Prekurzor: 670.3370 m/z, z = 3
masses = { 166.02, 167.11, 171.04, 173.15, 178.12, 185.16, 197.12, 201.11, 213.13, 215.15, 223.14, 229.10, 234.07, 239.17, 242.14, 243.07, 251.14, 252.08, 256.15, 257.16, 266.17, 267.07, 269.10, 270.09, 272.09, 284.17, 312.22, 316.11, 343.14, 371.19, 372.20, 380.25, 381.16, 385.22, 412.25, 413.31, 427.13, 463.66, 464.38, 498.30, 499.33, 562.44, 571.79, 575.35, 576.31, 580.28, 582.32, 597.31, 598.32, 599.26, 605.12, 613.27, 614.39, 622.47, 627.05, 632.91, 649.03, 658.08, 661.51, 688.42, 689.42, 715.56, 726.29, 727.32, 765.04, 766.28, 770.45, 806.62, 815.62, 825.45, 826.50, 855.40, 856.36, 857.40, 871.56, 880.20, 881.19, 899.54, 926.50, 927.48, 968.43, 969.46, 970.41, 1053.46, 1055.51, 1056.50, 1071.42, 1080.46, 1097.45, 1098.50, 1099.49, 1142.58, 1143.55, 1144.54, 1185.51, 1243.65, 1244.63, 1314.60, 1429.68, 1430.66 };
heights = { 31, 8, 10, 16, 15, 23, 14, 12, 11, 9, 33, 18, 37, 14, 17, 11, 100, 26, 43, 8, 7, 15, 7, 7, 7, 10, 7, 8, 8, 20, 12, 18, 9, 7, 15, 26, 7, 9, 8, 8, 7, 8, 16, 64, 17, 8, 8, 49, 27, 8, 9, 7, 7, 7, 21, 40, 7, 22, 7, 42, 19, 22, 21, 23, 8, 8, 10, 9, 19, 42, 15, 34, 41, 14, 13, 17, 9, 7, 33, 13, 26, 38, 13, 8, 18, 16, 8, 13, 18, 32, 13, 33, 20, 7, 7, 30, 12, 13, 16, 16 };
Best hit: LHETVDATSETHIYQVR[Label:13C(6)15N(4)]
ID confidence: 0.99
PTMs: a heavy SILAC label on R17
Calculated monoisotopic mass: 2007.9889 Da
Precursor mass error: +0.1 ppm
Share of listed intensity explained: 46%
Cleavages seen: 16 of 16
Protein match: Cleavage and polyadenylation specificity factor subunit 2 (CPSF2, Q9P2I0)
Taxon: Homo sapiens
Residues whose order the peaks leave open: none
Explained peaks: y(1) = 185.16 | a(2) = 223.14 | b(2) = 251.14 | y(2)-H2O = 266.17 | y(2) = 284.17 | b(3) = 380.25 | y(3) = 412.25 | y(6)^2 = 413.31 | b(5)-H2O = 562.44 | y(9)^2 = 571.79 | y(4) = 575.35 | y(4) 13C = 576.31 | b(5) = 580.28 | y(10)^2 = 622.47 | y(16)^3 = 632.91 | y(11)-H2O^2 = 649.03 | y(11)^2 = 658.08 | b(12)^2 = 661.51 | y(5) = 688.42 | y(5) 13C = 689.42 | y(12)^2 = 715.56 | y(13)^2 = 765.04 | b(7) = 766.28 | y(14)^2 = 815.62 | y(6) = 825.45 | y(6) 13C = 826.50 | y(15)^2 = 880.20 | y(7) = 926.50 | y(7) 13C = 927.48 | y(8) = 1055.51 | y(9) = 1142.58 | y(9) 13C = 1143.55 | y(10) = 1243.65 | y(10) 13C = 1244.63 | y(11) = 1314.60 | y(12) = 1429.68 | y(12) 13C = 1430.66

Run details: The sample comes from Homo sapiens. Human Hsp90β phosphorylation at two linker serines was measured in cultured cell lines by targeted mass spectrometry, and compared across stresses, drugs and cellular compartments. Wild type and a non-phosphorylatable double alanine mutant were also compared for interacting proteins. The data come from Orbitrap Fusion. Fragment masses are of low resolution, good to about 0.5 m/z.